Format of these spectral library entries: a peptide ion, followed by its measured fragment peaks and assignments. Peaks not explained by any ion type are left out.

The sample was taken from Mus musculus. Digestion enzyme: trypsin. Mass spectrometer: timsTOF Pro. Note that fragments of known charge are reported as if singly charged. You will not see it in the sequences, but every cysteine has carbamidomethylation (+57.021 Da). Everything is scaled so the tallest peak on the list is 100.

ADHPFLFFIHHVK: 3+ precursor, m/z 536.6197
275.125 21 = int(HH);
306.118 25 = b3-H2O;
324.128 42 = b3;
358.211 10 = int(PFL);
365.227 11 = y3-H2O;
383.238 40 = y3;
388.210 18 = int(IHH);
390.727 20 = y6^2;
398.218 29 = int(FIH);
421.182 9 = b4;
520.298 97 = y4;
540.258 22 = a5;
550.240 10 = b5-H2O;
568.250 79 = b5;
633.384 89 = y5;
634.343 25 = y10-NH3^2;
663.329 11 = b6-H2O;
681.334 100 = b6;
702.873 18 = y11-NH3^2;
765.427 10 = int(PFLFFI);
780.451 72 = y6;
800.404 9 = a7;
828.401 82 = b7;
927.519 63 = y7;
975.471 13 = b8;
1040.607 8 = y8;
1088.552 13 = b9;
1225.615 15 = b10;
1284.725 84 = y10;
1421.770 16 = y11
Match probability: 99%